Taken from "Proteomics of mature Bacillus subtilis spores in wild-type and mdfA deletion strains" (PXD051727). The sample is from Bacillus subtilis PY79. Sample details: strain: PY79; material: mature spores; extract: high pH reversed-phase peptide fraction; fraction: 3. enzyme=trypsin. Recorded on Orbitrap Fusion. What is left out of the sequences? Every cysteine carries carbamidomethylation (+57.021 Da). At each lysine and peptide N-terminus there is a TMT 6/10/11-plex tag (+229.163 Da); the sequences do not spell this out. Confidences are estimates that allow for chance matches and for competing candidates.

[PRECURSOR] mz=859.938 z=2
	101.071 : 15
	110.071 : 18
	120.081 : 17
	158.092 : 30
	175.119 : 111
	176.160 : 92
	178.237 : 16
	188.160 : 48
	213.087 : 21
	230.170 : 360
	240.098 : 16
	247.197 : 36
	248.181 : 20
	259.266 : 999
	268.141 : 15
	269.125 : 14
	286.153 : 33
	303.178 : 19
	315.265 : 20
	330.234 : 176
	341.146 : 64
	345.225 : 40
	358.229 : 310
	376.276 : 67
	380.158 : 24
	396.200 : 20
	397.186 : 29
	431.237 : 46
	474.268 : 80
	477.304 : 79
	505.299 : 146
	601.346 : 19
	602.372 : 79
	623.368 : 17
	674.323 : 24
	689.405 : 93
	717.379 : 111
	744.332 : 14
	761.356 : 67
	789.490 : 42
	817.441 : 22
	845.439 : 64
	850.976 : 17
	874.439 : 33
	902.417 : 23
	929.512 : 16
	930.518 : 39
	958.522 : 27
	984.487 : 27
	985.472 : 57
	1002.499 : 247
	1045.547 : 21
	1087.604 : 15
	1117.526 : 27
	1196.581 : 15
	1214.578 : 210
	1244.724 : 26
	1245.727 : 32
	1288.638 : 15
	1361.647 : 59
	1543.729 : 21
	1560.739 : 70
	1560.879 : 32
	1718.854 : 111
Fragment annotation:
| m/z | ion |
|---|---|
| 101.071 | imm(Q) |
| 120.081 | imm(F) |
| 158.092 | y1-NH3 |
| 175.119 | y1 |
| 213.087 | internal-PD |
| 230.170 | whole tag |
| 286.153 | y2-NH3 |
| 303.178 | y2 |
| 330.234 | a1 |
| 341.146 | internal-PDQ |
| 358.229 | b1 |
| 431.237 | y3 |
| 477.304 | a2 |
| 505.299 | b2 |
| 674.323 | y6 |
| 717.379 | b4 |
| 744.332 | y7-NH3 |
| 761.356 | y7 |
| 817.441 | a5 |
| 845.439 | b5 |
| 874.439 | y8 |
| 958.522 | b6 |
| 984.487 | y9-H2O |
| 985.472 | y9-NH3 |
| 1002.499 | y9 |
| 1045.547 | b7 |
| 1117.526 | y10 |
| 1214.578 | y11 |
| 1288.638 | b10 |
| 1361.647 | y12 |
Peptide: QFPDQLSGGEQQR
Certainty: high
Matched intensity: 52% | Cleavages seen: 10 of 12 | Species: Bacillus subtilis